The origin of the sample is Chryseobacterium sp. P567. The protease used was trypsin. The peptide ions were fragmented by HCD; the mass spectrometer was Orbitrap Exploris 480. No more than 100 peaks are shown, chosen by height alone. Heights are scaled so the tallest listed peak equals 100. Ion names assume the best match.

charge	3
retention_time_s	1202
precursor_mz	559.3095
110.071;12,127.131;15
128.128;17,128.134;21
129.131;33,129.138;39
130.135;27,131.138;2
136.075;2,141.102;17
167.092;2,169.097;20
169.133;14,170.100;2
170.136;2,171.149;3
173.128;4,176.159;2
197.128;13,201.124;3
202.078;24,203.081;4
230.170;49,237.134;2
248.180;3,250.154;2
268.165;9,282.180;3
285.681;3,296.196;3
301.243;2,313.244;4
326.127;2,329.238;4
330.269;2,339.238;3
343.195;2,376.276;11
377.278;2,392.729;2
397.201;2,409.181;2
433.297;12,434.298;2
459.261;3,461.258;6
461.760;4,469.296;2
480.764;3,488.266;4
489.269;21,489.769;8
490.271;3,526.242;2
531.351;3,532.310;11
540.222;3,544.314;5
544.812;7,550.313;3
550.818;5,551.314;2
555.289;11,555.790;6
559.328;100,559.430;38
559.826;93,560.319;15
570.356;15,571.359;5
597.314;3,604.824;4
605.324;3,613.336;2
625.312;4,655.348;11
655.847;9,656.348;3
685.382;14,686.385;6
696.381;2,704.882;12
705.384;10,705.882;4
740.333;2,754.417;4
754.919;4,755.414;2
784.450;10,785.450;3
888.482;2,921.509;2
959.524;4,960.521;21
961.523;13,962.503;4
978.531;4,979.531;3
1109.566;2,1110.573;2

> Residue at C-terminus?
Lysine, symbol K.

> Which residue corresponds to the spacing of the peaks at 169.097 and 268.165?
Taking the difference yields 99.068, in agreement with valine (V), residue mass 99.068.

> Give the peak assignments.
376.28 -> y1 +K[+229.1629] | 433.30 -> y2 +G | 570.36 -> y3 +H | 285.68 -> y3^2 | 685.38 -> y4 +D | 343.20 -> y4^2 | 784.45 -> y5 +V | 392.73 -> y5^2 | 921.51 -> y6 +H | 461.26 -> y6^2 | 978.53 -> y7 +G | 1109.57 -> y8 +M | 555.29 -> y8^2 | 604.82 -> y9^2 +V | 655.35 -> y10^2 +T | 704.88 -> y11^2 +V | 754.42 -> y12^2 +V | 169.10 -> b2 +AP | 268.17 -> b3 +V | 960.52 -> y7-H2O | 480.76 -> y7-H2O^2 | 250.15 -> b3-H2O | 141.10 -> a2 | 169.13 -> PV-CO internal | 173.13 -> VT-CO internal | 197.13 -> PV internal | 201.12 -> VT internal | 237.13 -> HV internal | 296.20 -> PVV internal | 326.13 -> MGH internal | 409.18 -> GHVD internal | 110.07 -> H immonium | 230.17 -> tag ion | 127.13 -> tag reporter | 128.13 -> tag reporter | 128.13 -> tag reporter | 129.13 -> tag reporter | 129.14 -> tag reporter | 130.14 -> tag reporter | 131.14 -> tag reporter | 170.10 -> b2 13C | 170.14 -> PV-CO internal 13C | 377.28 -> y1 13C | 434.30 -> y2 13C | 461.76 -> y6^2 13C | 555.79 -> y8^2 13C | 571.36 -> y3 13C | 605.32 -> y9^2 13C | 655.85 -> y10^2 13C | 656.35 -> y10^2 13C2 | 686.39 -> y4 13C | 705.38 -> y11^2 13C | 705.88 -> y11^2 13C2 | 754.92 -> y12^2 13C | 755.41 -> y12^2 13C2 | 785.45 -> y5 13C | 961.52 -> y7-H2O 13C | 979.53 -> y7 13C | 1110.57 -> y8 13C

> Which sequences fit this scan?
APVVTVMGHVDHGK[+229.1629] - 99%

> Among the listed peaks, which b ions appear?
b2 and b3.

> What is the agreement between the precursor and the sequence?
The error is -0.7 ppm relative to the theoretical m/z of 559.3099.